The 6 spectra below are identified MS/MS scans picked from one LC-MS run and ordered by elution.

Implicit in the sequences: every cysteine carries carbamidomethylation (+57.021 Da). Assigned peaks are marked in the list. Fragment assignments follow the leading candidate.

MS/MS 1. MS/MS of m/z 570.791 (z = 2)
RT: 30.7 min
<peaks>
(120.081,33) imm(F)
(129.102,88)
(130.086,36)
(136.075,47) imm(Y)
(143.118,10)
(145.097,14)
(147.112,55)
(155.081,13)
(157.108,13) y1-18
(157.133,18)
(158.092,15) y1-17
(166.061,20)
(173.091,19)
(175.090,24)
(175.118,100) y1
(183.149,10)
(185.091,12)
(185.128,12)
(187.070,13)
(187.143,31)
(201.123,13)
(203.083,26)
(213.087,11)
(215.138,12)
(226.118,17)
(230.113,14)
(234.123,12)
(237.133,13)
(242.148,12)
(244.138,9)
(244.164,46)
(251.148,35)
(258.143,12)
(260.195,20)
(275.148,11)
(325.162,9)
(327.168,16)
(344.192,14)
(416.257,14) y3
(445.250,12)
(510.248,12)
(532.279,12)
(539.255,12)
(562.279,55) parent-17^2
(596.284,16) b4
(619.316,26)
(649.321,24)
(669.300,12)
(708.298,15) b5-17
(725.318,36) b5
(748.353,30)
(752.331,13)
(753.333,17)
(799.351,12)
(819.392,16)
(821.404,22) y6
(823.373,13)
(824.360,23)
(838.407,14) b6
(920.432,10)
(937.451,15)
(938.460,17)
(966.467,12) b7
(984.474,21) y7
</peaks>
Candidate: RYFEEIQR (99%)
Molecular formula: C51H77N15O15
Intensity explained: 30%
From protein: Nuclear receptor coactivator 5 (Ncoa5, Q91W39)
Order not shown by the fragments: F3-E4

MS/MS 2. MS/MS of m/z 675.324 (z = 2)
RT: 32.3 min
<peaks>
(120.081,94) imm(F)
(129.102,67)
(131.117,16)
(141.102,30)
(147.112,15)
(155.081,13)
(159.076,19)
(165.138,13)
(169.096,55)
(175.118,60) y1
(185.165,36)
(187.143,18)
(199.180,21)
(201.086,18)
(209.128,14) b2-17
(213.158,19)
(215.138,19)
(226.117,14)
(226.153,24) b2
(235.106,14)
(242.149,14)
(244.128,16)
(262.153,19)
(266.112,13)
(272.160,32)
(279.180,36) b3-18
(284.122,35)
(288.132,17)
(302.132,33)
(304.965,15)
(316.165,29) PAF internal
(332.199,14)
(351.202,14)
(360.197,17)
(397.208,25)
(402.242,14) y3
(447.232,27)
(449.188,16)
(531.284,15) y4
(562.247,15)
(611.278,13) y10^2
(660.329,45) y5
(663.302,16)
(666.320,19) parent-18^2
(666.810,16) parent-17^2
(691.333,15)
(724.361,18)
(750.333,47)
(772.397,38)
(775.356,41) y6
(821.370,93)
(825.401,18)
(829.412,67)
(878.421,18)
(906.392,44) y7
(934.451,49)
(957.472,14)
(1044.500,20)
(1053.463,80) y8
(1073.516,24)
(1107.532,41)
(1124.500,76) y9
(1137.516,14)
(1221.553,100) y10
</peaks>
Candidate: KPAFMDEEVQR (99%)
Molecular formula: C58H92N16O19S
Intensity explained: 37%
From protein: Small ribosomal subunit protein mS22 (Mrps22, Q9CXW2)
Order not shown by the fragments: V9-Q10

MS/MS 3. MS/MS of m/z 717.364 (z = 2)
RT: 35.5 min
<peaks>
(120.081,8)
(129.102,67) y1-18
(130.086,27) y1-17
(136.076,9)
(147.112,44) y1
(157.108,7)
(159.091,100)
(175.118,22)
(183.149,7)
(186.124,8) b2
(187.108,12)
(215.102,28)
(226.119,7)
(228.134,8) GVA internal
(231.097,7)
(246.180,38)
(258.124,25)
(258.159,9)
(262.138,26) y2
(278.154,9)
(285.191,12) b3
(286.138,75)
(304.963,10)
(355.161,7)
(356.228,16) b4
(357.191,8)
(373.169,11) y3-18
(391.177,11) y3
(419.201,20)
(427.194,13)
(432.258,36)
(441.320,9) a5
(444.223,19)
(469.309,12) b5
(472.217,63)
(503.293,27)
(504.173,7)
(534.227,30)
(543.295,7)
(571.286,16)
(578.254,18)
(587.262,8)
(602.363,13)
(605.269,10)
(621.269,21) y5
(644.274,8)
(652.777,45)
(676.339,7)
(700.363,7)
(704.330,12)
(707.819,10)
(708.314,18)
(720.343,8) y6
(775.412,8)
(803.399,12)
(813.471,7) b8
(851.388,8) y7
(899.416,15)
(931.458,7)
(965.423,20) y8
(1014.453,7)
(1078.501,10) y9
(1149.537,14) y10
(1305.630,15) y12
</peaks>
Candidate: KGVAINMVTEEDK (99%)
Molecular formula: C60H104N16O22S
Intensity explained: 30%
From protein: Eukaryotic initiation factor 4A-I (Eif4a1, P60843)
Order not shown by the fragments: T9-E10

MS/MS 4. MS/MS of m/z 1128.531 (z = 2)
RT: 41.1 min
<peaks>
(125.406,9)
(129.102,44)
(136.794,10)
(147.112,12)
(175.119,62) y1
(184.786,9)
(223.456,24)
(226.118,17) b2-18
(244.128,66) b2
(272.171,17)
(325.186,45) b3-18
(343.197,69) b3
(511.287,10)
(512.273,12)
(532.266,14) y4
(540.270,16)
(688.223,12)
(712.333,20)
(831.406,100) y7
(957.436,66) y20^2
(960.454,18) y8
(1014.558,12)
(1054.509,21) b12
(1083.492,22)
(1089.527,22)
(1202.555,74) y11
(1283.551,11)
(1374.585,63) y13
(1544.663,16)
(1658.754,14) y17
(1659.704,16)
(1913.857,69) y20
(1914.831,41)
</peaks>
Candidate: DKVPSAGGGIGDGGQEPTTGNWR (90%)
Molecular formula: C94H146N30O35
Intensity explained: 67%
Order not shown by the fragments: D1-K2, P4-A6, G7-I10, G11-D12, G13-Q15, P17-T19, G20-W22

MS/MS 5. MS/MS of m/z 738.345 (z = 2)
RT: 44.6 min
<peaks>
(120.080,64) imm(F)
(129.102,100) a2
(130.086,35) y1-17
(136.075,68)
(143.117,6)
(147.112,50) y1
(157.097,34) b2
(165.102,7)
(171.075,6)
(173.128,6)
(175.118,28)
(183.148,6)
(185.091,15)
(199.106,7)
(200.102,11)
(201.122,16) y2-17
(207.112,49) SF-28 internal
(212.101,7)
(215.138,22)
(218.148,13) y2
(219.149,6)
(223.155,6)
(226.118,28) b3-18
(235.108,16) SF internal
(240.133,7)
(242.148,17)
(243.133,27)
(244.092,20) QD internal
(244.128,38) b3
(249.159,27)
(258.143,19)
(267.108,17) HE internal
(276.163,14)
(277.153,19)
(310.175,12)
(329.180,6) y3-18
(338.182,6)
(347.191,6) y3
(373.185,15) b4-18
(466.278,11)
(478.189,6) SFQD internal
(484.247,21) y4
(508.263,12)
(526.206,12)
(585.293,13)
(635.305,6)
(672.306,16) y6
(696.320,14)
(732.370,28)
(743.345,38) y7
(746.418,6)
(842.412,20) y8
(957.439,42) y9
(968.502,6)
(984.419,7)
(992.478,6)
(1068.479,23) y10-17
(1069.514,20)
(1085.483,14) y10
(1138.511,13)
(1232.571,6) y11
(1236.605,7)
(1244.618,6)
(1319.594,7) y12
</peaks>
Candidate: GVSFQDVAGMHEAK (99%)
Molecular formula: C63H98N18O21S
Intensity explained: 58%
From protein: Mitochondrial inner membrane m-AAA protease component paraplegin (Spg7, Q3ULF4)
Order not shown by the fragments: G1-V2, G9-M10

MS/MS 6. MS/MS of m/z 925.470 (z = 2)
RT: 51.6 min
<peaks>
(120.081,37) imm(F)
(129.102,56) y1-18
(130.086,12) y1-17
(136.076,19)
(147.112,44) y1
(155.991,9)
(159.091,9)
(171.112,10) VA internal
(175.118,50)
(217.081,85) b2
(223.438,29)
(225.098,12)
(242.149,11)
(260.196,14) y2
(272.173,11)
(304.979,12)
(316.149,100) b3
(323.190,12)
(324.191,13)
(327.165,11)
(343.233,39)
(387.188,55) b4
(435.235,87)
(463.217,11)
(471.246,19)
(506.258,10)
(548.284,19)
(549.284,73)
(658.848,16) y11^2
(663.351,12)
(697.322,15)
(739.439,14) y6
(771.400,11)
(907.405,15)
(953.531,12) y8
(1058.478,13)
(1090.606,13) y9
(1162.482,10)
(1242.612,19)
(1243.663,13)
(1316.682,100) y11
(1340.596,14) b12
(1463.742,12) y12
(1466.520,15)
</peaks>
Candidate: SEVAFPEHVDTQHLIK (99%)
Molecular formula: C83H128N22O26
Intensity explained: 51%
From protein: Tetratricopeptide repeat protein 8 (Ttc8, Q8VD72)
Order not shown by the fragments: S1-E2, P6-E7, V9-D10, T11-Q12, H13-L14

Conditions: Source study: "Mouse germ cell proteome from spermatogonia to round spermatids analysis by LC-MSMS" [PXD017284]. Organism: Mus musculus. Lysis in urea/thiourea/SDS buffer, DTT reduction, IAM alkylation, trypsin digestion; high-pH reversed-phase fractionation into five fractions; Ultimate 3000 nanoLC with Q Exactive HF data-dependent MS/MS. Recorded for this sample: material: male germ cells; fraction: fraction 1. Proteins were cut into peptides with trypsin. Measured on Q Exactive HF (HCD).